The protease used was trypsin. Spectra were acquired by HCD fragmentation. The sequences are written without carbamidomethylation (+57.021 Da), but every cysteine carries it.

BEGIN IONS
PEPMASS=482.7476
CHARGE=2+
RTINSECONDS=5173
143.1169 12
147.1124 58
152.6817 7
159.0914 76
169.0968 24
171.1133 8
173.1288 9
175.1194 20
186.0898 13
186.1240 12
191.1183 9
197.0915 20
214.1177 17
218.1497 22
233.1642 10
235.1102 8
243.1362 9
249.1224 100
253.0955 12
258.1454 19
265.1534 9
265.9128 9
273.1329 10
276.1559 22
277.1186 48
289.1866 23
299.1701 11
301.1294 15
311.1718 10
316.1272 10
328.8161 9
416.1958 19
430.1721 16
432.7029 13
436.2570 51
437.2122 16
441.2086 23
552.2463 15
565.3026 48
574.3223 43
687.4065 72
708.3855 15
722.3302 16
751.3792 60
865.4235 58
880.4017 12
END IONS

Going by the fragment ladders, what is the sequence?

Converting the precursor at m/z 482.7476 (2+) to neutral mass gives 963.481 Da.

y series (read from the C-terminus; start 19.018, water plus a proton):
y1 147.1124: +128.0946 = K
y2 218.1497: +71.0373 = A
y3 289.1866: +71.0369 = A
y4 436.2570: +147.0704 = F
y5 565.3026: +129.0456 = E
y6 751.3792: +186.0766 = W
y7 865.4235: +114.0443 = N
Gap between the last y ion and the whole peptide (MH+): 99.06 = V

We match the spectrum to VNWEFAAK, calculated mass 963.481 Da.

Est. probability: 0.99
Assignments: {"147.1124": "y1", "159.0914": "W immonium", "186.1240": "a2", "197.0915": "b2-NH3", "214.1177": "b2", "218.1497": "y2", "289.1866": "y3", "430.1721": "int NWE", "436.2570": "y4", "565.3026": "y5", "751.3792": "y6", "865.4235": "y7"}